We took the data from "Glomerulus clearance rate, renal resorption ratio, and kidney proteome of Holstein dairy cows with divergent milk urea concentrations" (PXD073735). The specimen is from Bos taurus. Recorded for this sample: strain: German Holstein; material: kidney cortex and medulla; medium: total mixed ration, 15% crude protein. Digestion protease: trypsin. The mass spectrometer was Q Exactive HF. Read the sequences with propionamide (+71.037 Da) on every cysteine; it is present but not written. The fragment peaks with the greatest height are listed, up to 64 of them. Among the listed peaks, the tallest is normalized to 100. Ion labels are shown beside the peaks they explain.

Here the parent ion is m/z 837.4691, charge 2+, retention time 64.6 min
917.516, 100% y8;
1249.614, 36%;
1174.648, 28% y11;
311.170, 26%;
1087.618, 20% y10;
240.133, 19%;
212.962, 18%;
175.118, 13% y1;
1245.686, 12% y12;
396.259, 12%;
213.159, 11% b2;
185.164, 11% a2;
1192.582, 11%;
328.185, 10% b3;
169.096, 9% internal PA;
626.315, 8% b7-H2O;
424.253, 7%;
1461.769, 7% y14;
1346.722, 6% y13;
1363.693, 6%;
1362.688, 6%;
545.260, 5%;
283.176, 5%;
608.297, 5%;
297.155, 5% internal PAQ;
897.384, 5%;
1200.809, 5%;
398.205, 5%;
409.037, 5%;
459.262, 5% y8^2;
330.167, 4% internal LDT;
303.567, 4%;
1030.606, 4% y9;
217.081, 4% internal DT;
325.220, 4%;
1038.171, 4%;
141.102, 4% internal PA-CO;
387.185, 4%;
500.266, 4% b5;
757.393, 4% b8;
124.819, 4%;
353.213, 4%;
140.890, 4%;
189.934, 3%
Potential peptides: {"VLDTASGLPAQGLYLR": "99%"}
PTMs: none; Molecular formula: C75H124N20O23; Explained intensity: 57%; Bond coverage: 8 of 15; Protein's organism: Bos taurus; Termini: one end was not made by the enzyme